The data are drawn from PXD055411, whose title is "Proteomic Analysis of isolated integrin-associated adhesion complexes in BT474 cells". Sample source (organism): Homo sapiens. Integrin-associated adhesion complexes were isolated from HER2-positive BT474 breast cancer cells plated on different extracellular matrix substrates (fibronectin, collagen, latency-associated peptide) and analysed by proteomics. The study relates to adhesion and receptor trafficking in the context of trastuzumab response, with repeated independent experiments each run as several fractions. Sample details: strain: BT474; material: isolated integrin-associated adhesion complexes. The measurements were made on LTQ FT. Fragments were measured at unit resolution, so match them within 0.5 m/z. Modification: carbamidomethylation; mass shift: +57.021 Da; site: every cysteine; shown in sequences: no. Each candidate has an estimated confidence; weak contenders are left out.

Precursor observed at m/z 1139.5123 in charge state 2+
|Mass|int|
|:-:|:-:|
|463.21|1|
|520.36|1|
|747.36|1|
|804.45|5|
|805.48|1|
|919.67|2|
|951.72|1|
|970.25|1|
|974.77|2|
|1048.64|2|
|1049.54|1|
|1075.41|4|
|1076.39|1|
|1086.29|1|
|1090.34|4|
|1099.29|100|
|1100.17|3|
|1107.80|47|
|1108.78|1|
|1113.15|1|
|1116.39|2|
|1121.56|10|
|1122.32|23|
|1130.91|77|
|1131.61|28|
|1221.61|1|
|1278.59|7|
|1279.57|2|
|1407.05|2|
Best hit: no peptide assigned
Measured neutral mass: 2277.010 Da